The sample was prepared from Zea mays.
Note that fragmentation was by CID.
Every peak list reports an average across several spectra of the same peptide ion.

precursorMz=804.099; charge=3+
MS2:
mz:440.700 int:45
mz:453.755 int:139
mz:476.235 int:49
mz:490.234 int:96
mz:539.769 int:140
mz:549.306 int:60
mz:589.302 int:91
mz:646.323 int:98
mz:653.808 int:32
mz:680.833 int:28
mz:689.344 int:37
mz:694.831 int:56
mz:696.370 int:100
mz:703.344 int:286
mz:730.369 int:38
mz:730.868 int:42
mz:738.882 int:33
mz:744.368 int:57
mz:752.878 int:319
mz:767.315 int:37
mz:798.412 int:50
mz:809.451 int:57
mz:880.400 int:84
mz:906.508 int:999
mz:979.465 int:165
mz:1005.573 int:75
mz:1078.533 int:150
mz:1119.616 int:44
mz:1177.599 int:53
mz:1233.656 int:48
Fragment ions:
y7 906.508
b13^2+ 752.878
b12^2+ 703.344
b8 979.465
b9 1078.533
b9^2+ 539.769
y7^2+ 453.755
y5 696.370
b11^2+ 646.323
b8^2+ 490.234
b10^2+ 589.302
b7 880.400
y8 1005.573
y4 549.306
y6 809.451
b13-17^2+ 744.368
b12-17^2+ 694.831
b10 1177.599
parent-17^3+ 798.412
y10 1233.656
b7^2+ 440.700
y9 1119.616
b6 767.315
Top hit: C[Carbamidomethyl]QNHLNLVVVNNVPLFFNIR
Confidence: confident
Next best: -
Chemical formula: C109H172N32O28S
Explained intensity: 93%
Bonds covered: 11 of 19
Residues whose order the peaks leave open: C1-N6, F17-R20